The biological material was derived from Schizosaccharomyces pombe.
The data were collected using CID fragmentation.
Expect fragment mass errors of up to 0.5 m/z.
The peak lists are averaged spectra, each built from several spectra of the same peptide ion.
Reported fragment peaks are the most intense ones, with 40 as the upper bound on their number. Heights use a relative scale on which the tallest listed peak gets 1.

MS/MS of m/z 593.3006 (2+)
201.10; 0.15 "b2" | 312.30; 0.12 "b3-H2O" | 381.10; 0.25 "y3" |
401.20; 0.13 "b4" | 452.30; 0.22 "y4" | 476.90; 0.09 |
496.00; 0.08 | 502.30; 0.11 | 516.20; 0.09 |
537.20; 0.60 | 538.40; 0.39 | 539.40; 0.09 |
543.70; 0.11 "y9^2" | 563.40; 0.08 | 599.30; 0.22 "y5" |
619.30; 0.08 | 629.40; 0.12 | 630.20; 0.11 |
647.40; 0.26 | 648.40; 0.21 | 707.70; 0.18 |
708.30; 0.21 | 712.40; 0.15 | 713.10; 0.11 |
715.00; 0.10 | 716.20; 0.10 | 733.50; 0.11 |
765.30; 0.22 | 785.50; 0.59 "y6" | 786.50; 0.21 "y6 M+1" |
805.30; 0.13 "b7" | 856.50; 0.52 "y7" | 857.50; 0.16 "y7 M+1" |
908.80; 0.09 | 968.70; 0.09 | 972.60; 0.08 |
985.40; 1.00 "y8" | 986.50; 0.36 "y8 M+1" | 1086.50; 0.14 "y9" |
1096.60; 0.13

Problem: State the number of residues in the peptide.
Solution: Peptide length = 10 residues.

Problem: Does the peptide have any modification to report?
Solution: No, none to report.

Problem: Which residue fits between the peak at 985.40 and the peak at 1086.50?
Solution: The separation is 101.10, consistent with threonine (T) at residue mass 101.05.

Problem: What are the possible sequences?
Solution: VTEAWFAYAK (0.99)

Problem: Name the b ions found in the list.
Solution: b2, b4 and b7.

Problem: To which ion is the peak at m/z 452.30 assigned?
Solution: Assignment for m/z 452.30: y4, i.e. the last 4 residues (AYAK), charge 1+.